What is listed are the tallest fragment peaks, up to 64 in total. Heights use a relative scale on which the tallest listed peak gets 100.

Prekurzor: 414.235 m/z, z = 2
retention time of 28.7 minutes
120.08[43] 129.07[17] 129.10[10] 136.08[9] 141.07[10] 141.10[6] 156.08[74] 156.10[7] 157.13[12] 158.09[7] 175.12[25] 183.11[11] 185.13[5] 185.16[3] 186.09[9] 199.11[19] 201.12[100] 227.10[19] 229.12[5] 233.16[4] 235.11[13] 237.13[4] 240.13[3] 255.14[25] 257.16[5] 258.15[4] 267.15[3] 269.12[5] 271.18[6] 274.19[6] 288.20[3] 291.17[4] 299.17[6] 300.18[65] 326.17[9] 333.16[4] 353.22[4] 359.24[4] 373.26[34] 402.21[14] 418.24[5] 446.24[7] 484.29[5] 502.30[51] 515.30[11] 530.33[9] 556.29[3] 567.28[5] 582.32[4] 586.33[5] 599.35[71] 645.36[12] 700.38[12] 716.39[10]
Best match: DLPEVVR, almost certain
Modifications: none; Formula: C36H62N10O12; Calculated monoisotopic mass: 826.4549 Da; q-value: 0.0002; Protein's organism: Mus musculus; Observed mass: 826.455 Da; Order taken from the database: D1-L2
Matched peaks:
ion	m/z
y1-NH3	158.09
y1	175.12
PE-CO internal	199.11
a2	201.12
PE internal	227.10
b2	229.12
y2-NH3	257.16
y2	274.19
y5-H2O++	291.17
y5++	300.18
b3	326.17
y3	373.26
y4-H2O	484.29
y4	502.30
y5-NH3	582.32
y5	599.35

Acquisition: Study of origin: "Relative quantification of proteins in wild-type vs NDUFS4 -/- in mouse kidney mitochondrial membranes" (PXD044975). Biological source: Mus musculus. The protein sample was treated with trypsin for digestion. The spectra come from Q Exactive HF, and fragmentation was by HCD.